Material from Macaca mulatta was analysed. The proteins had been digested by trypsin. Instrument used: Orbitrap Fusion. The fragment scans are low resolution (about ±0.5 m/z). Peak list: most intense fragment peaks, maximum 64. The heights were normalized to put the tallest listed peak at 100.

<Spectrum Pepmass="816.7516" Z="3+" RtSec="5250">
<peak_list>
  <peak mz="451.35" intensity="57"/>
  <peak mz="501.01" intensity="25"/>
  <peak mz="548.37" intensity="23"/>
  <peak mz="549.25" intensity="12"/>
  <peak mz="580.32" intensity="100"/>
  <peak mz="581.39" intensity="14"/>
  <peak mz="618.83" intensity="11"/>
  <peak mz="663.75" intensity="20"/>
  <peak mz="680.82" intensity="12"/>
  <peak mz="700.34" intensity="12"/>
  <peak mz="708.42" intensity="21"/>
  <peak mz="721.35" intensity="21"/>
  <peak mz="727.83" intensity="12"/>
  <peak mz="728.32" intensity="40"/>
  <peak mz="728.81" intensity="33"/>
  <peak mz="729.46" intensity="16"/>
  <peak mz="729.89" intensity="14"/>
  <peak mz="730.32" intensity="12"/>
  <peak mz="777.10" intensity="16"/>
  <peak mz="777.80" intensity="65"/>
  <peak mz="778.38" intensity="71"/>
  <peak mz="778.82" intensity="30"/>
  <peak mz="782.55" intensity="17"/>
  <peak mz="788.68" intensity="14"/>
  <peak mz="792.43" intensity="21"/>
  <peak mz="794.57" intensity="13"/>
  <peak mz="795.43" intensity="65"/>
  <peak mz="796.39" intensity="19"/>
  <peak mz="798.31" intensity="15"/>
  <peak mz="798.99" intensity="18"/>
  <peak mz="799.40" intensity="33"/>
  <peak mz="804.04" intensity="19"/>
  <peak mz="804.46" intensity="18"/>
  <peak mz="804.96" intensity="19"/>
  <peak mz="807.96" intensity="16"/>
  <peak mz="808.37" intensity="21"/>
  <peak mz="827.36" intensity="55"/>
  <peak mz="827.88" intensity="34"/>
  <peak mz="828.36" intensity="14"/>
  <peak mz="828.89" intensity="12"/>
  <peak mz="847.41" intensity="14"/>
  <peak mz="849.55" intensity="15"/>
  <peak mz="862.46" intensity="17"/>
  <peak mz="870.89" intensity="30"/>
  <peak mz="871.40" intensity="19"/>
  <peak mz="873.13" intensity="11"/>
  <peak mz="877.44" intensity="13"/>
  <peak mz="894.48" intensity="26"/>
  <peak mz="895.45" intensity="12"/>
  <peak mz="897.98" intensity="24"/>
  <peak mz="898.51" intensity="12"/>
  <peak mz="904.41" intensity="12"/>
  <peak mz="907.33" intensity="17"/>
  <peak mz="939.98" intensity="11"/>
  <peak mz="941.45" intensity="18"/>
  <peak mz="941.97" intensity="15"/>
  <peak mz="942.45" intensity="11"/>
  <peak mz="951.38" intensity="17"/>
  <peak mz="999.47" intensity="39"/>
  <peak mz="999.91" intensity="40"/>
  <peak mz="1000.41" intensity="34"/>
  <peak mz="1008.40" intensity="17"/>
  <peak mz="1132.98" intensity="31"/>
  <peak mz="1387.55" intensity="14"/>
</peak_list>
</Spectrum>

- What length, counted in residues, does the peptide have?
  Peptide length = 16 residues.

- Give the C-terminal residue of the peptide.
  Lysine (K).

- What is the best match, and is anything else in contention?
  (+304.21)-MGVEWTSC(+57.02)AEVVSQEK(+304.21) (0.99)

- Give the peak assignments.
  y1 at 451.35, y2 at 580.32, y3 at 708.42, y4 at 795.43, y5 at 894.48, b4 at 721.35, b6 at 1008.40, b9++ at 663.75, b10++ at 728.32, b11++ at 777.80, b12++ at 827.36, b13++ at 870.89, b15++ at 999.91, y5-NH3 at 877.44, y2 isotope at 581.39, y4 isotope at 796.39, y5 isotope at 895.45

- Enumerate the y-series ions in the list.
  y1, y2, y3, y4 and y5.

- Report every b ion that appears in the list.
  b4, b6, b9, b10, b11, b12, b13 and b15.